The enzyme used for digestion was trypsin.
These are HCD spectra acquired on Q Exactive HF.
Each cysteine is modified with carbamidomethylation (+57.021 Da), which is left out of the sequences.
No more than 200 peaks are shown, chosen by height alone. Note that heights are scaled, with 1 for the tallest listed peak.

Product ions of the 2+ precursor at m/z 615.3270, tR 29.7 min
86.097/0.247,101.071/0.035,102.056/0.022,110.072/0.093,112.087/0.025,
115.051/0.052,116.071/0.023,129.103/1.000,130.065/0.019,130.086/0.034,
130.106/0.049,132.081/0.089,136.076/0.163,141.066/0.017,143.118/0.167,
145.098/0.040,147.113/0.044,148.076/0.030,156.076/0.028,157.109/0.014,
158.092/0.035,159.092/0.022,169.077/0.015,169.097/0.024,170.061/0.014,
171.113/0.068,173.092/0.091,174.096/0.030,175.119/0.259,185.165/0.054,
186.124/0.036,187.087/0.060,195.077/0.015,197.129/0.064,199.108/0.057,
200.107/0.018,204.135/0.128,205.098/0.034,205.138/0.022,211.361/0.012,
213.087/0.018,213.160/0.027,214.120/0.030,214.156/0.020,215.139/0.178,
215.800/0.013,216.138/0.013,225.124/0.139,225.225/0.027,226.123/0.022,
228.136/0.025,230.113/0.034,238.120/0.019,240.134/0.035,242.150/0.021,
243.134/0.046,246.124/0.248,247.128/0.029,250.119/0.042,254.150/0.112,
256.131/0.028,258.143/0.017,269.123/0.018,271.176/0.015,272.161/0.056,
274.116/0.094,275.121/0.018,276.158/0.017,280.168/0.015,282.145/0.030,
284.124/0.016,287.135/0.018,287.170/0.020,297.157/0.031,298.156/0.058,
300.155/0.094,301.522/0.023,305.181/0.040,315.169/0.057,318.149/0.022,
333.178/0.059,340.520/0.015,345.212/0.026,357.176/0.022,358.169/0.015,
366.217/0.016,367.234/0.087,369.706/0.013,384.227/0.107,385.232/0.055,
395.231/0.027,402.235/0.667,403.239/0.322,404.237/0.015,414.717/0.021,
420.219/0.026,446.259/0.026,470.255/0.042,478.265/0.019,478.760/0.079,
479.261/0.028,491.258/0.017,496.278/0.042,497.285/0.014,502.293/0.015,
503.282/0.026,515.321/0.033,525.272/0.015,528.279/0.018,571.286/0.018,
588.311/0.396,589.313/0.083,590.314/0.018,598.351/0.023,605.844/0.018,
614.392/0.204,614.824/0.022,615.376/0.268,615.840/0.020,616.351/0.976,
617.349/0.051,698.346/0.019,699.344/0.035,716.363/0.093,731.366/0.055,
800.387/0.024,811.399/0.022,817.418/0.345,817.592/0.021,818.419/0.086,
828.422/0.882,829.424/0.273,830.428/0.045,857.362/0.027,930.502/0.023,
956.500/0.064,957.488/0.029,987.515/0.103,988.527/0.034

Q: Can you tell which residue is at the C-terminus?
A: Residue: arginine (R).

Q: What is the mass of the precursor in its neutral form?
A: The calculation (m/z − 1.00728) × 2 returns 1228.639 Da.

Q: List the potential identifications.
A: ELGITQPAASSR
Reliability: 99%

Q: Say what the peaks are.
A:
- 175.119: y1 +R
- 420.219: y4 +ASS
- 491.258: y5 +A
- 588.311: y6 +P
- 716.363: y7 +Q
- 817.418: y8 +T
- 930.502: y9 +I
- 987.515: y10 +G
- 243.134: b2 +EL
- 300.155: b3 +G
- 157.109: y1-18
- 158.092: y1-17
- 571.286: y6-17
- 699.344: y7-17
- 800.387: y8-17
- 225.124: b2-18
- 282.145: b3-18
- 395.231: b4-18
- 496.278: b5-18
- 102.056: a1
- 215.139: a2
- 272.161: a3
- 230.113: AAS internal
- 240.134: PAA internal
- 297.157: QPA internal
- 86.097: immonium L/I
- 101.071: immonium Q
- 112.087: immonium R-17
- 497.285: b5-18 M+1
- 589.313: y6 M+1
- 590.314: y6 M+2
- 818.419: y8 M+1
- 988.527: y10 M+1